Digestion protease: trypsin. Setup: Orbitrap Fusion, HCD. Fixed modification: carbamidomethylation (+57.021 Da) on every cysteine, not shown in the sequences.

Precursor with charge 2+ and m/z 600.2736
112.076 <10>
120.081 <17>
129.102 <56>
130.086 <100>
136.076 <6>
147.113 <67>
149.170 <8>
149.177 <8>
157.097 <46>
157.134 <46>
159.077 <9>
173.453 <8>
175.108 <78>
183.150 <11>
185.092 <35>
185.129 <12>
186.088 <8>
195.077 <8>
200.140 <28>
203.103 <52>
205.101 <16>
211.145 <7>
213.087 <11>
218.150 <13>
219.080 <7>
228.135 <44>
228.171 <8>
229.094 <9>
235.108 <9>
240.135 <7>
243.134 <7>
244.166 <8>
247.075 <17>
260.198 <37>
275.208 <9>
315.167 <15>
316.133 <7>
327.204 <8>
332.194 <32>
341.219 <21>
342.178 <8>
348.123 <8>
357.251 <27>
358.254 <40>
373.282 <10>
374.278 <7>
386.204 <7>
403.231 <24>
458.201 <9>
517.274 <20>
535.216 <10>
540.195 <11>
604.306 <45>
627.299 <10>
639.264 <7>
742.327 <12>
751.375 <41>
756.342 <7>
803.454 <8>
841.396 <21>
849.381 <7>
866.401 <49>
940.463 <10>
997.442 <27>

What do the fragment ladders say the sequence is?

Since the precursor at m/z 600.2736 has charge 2+, its neutral mass is 1198.533 Da.

y fragments, read from the C-terminus, starting with one water and one proton (19.018):
y1 147.113: +128.095 = K
y2 218.150: +71.037 = A
y3 332.194: +114.044 = N
y4 403.231: +71.037 = A
y5 517.274: +114.043 = N
y6 604.306: +87.032 = S
y7 751.375: +147.069 = F
y8 866.401: +115.026 = D
y9 997.442: +131.041 = M
Last y -> MH+ (whole peptide): 202.10 = a mass that would fit T + T

Reading, N- to C-terminus: [gap 202.10]MDFSNANAK (unresolved stretches are given as masses).

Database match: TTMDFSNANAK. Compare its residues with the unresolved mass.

TT weighs 202.095, for the gap of 202.10.
Whole peptide: calculated 1198.529 Da, measured 1198.533.

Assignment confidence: firm, 99%
Annotation: 130.086 y(1)-NH3 | 175.108 a(2) | 147.113 y(1) | 129.102 y(1)-H2O | 203.103 b(2) | 866.401 y(8) | 604.306 y(6) | 751.375 y(7) | 185.092 b(2)-H2O | 332.194 y(3) | 200.140 y(2)-H2O | 997.442 y(9) | 403.231 y(4) | 517.274 y(5) | 120.081 imm. F | 247.075 internal MD | 315.167 y(3)-NH3 | 218.150 y(2) | 235.108 internal FS | 186.088 internal NA | 348.123 internal TMD | 386.204 y(4)-NH3 | 219.080 internal MD-CO | 849.381 y(8)-NH3 | 316.133 b(3)-H2O